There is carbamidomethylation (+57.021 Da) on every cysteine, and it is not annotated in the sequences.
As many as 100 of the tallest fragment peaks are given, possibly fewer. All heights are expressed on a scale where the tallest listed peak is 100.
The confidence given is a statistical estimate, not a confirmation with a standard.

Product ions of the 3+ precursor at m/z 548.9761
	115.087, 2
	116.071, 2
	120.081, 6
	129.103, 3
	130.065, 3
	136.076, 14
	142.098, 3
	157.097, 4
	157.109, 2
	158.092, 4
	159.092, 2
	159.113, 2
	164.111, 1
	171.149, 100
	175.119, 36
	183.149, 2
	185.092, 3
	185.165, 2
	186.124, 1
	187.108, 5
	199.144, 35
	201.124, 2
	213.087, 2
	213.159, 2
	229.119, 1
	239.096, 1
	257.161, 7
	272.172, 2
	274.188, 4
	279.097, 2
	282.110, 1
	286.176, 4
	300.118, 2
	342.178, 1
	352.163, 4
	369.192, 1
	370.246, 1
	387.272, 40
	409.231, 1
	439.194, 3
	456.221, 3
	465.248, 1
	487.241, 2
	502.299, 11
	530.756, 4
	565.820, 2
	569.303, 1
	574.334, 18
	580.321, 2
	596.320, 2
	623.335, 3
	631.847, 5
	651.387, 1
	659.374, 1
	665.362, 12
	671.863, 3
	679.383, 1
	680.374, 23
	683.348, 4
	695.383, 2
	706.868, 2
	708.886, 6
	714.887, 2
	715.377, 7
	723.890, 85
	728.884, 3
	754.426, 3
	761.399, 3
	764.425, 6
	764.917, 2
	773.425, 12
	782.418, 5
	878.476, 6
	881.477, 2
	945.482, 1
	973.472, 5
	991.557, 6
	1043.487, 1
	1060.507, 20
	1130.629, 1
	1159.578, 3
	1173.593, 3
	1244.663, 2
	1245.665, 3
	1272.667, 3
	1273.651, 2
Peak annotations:
- y1 +R, 175.119
- y2 +V, 274.188
- y3 +I, 387.272
- y4 +D, 502.299
- y5 +Y, 665.362
- y6 +V, 764.425
- y7 +N, 878.476
- y8 +L, 991.557
- y9²⁺ +R, 574.334
- y10²⁺ +D, 631.847
- y11²⁺ +P, 680.374
- y12²⁺ +S, 723.890
- y13²⁺ +V, 773.425
- b2 +VV, 199.144
- b3 +S, 286.176
- b8, 881.477
- y1-H2O, 157.109
- y1-NH3, 158.092
- y2-NH3, 257.161
- y3-NH3, 370.246
- y9-NH3, 1130.629
- y9-NH3²⁺, 565.820
- y10-NH3, 1245.665
- y10-NH3²⁺, 623.335
- y11-NH3²⁺, 671.863
- y12-H2O²⁺, 714.887
- y12-NH3²⁺, 715.377
- y13-NH3²⁺, 764.917
- a2, 171.149
- int(SP-CO), 157.097
- int(VS-CO), 159.113
- int(SP), 185.092
- int(IV-CO), 185.165
- int(VS), 187.108
- int(DI-CO), 201.124
- int(PD), 213.087
- int(IV), 213.159
- int(DI), 229.119
- int(YD), 279.097
- int(SPD-H2O), 282.110
- int(SPD), 300.118
- int(PDR), 369.192
- int(SPDR), 456.221
- int(PDRLNV), 695.383
- immonium Y, 136.076
Ranked matches:
1) VVSPDRLNVYDIVR, probability 99%
Modifications: none | Molecular formula: C73H121N21O22 | Theoretical neutral mass: 1643.8995 Da | Precursor mass error: +4.2 ppm | Intensity explained: 80% | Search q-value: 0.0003 | Protein: Large ribosomal subunit protein uL4 (rplD, A0A0K2G9L7) | Neutral mass: 1643.906 Da

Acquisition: The sample analysed here came from Nitrospira moscoviensis. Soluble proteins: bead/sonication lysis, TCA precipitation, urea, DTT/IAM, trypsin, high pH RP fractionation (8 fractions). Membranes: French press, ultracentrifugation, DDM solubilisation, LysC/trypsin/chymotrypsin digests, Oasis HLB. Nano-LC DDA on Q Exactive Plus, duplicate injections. Experimental condition: strain: M-1; genome: NZ_CP011801.1; material: cells; medium: NOB mineral salts medium with nitrite; setting: membrane bioreactor, steady state; extract: membrane protein fraction (DDM solubilised). Enzymatic digestion was performed using trypsin.